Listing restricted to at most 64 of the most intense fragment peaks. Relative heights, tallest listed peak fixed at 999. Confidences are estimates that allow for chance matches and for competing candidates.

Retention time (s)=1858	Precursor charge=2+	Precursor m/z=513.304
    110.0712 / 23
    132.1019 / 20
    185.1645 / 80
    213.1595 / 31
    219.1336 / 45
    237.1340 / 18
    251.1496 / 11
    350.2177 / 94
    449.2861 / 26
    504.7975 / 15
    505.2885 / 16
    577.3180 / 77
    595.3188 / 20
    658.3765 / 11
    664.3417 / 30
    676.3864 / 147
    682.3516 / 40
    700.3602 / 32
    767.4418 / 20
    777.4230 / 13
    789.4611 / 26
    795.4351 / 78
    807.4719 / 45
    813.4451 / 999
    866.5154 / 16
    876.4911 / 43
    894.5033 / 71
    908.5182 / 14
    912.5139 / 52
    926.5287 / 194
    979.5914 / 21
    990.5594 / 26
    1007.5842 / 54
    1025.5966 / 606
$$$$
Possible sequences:
  VLHVKTESL [very high, 99%]
Mods: none
Elemental formula: C46H80N12O14
Calculated monoisotopic mass: 1024.5917 Da
Matched intensity: 88%
Bonds covered: 6 of 8
From protein: Cyclic AMP-dependent transcription factor ATF-6 beta (ATF6B, Q99941)
Protein positions: 121-129
Protein's organism: Homo sapiens
Precursor neutral mass: 1024.593 Da
Stretches of unproven order: K5-E7
Labelled peaks:
m/z 110.0712: imm. H
m/z 132.1019: y1
m/z 185.1645: a2
m/z 213.1595: b2
m/z 219.1336: y2
m/z 237.1340: internal-HV
m/z 251.1496: internal-LH
m/z 350.2177: b3
m/z 449.2861: b4
m/z 577.3180: y5
m/z 658.3765: y6-H2O
m/z 676.3864: y6
m/z 789.4611: b7-H2O
m/z 795.4351: y7-H2O
m/z 807.4719: b7
m/z 813.4451: y7
m/z 876.4911: b8-H2O
m/z 894.5033: b8
m/z 908.5182: y8-H2O
m/z 926.5287: y8
m/z 1025.5966: p

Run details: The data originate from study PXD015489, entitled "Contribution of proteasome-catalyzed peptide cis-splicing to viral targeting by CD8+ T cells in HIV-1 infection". The sample analysed here came from Homo sapiens. Cells lysed, HLA-I complexes immunoprecipitated with W6/32, peptides acid-eluted, RP-HPLC fractionated (odd/even pools without beta2-microglobulin), label-free LC-MS/MS on Orbitrap Fusion Lumos with de novo sequencing. Sample details: strain: C8166; material: T cell line cells; treatment: HIV-1 IIIB infection; extract: HLA class I-bound peptides (W6/32 immunoprecipitation). The peptides under study were measured in the absence of a protease digestion step. Acquisition was done on Orbitrap Fusion Lumos.